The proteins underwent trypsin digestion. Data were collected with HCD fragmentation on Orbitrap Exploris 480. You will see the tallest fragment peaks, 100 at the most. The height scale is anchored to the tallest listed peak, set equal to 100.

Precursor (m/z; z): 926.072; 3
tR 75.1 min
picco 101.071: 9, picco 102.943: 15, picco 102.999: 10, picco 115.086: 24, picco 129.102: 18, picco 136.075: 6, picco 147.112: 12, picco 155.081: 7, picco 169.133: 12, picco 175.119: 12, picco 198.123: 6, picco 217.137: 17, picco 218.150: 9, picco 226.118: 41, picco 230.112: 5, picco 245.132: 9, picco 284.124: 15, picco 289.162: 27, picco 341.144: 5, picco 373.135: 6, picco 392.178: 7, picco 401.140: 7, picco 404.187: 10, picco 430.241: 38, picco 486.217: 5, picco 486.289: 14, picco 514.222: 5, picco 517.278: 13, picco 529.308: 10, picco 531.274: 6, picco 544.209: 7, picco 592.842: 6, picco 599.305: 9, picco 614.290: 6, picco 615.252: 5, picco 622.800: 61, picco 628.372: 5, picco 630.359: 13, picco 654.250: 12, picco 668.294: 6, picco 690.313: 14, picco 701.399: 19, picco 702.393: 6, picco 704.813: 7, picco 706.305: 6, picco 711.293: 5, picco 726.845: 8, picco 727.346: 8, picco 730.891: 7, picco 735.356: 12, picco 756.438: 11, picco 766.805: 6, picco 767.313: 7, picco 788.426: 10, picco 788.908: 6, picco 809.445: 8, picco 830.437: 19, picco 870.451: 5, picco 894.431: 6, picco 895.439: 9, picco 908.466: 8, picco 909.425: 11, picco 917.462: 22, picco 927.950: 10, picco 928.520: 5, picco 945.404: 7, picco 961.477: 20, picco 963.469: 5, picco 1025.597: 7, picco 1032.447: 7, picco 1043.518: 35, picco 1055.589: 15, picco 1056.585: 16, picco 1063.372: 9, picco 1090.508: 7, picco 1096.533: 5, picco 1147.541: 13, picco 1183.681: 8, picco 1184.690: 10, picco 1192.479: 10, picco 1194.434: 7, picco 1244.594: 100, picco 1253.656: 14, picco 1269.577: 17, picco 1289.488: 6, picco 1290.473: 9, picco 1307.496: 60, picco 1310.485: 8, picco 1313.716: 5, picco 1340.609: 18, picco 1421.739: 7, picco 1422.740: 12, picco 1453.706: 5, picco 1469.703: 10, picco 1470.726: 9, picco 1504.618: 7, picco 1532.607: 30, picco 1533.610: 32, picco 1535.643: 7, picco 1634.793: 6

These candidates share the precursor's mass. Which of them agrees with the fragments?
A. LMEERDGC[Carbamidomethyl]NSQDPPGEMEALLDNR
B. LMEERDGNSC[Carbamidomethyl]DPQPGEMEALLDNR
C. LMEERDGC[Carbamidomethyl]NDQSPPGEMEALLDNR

Candidate B. Matched b and y ion counts: 16 for A, 22 for B and 15 for C.

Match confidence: high
Explained peaks:
ion	m/z
immonium Q	101.071
internal PG	155.081
y1	175.119
internal PQ-28	198.123
a2	217.137
internal PQ	226.118
b2	245.132
internal PGE	284.124
y2	289.162
internal DPQ	341.144
y3	404.187
y4	517.278
internal PGEME	544.209
y11-17^2	614.290
y11^2	622.800
y5	630.359
b11^2	654.250
y6	701.399
y13-17^2	726.845
y13-17^2 13C	727.346
y13^2	735.356
b13^2	766.805
b13^2 13C	767.313
y7	830.437
b8	945.404
y8	961.477
b9	1032.447
y9	1090.508
y10	1147.541
b10	1192.479
y11	1244.594
b11-18	1289.488
b11-17	1290.473
b11	1307.496
y13	1469.703
a13	1504.618
b13	1532.607
b13 13C	1533.610
Probably mixed in: LYDFEKEGIQVVPSAR (2+), giving b3 392.178, y4 430.241, y5 529.308, b5 668.294, y7 756.438, y10 1055.589, y11 1183.681, b12 1421.739